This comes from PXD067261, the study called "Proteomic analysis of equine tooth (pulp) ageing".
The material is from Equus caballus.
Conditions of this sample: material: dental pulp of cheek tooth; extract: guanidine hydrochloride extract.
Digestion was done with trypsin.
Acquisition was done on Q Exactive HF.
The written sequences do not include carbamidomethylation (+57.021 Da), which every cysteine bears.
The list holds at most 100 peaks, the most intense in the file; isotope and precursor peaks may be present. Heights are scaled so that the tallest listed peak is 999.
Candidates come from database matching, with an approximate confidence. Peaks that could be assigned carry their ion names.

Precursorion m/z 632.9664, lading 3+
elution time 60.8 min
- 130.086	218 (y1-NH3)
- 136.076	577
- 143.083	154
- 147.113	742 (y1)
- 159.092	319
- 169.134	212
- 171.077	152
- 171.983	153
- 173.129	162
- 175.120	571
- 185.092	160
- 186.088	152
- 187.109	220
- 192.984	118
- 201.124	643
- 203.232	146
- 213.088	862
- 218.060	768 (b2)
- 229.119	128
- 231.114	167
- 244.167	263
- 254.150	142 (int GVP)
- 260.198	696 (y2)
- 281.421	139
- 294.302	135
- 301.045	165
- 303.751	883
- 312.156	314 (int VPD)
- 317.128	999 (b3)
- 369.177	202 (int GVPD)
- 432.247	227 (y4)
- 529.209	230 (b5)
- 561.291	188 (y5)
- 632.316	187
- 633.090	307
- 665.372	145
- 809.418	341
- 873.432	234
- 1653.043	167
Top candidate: CGVPDVGQFQTFEGDLK
Probability correct: 0.99
Modifications: only the fixed ones
Chemical formula: C83H125N21O28S
Species: Equus caballus